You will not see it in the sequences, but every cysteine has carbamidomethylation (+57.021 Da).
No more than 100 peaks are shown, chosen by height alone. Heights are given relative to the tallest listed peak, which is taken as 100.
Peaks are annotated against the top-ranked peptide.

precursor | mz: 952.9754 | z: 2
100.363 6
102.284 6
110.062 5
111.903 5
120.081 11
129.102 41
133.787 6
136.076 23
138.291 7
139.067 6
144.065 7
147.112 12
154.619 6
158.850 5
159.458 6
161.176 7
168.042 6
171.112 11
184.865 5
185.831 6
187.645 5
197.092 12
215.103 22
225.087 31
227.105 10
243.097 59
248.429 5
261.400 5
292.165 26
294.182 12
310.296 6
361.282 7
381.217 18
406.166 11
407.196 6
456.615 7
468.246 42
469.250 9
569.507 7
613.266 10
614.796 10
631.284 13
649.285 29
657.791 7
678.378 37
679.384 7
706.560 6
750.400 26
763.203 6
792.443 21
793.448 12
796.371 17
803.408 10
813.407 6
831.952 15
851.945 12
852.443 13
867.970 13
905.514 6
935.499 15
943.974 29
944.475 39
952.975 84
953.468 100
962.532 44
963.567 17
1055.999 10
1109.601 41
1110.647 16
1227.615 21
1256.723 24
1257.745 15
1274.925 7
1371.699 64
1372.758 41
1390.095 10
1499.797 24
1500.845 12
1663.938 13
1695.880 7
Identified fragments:
120.08  imm. F
129.10  y1-H2O
136.08  imm. Y
144.07  a1
147.11  y1
171.11  internal GI
215.10  a2
225.09  b2-H2O
243.10  b2
292.17  internal YK
294.18  y2
381.22  y3
406.17  b3
407.20  internal YKD
468.25  y4
469.25  y4 M+1
649.29  b5
678.38  y6
679.38  y6 M+1
750.40  y13++
905.51  y8
943.97  prec-H2O++
944.48  prec-NH3++
952.98  prec++
953.47  prec++ M+1
962.53  y9
1109.60  y10
1371.70  y12
1499.80  y13
Top candidate: (ac)-EAYKDFFGINPISSFK, firm
Modified residues: acetylation on the N-terminus
Intensity explained: 62%
Order not fixed by the main ion series: E1-A2, I9-N10, P11-I12

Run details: Organism(s): Homo sapiens. Cleavage enzyme: trypsin. The data were collected using HCD fragmentation.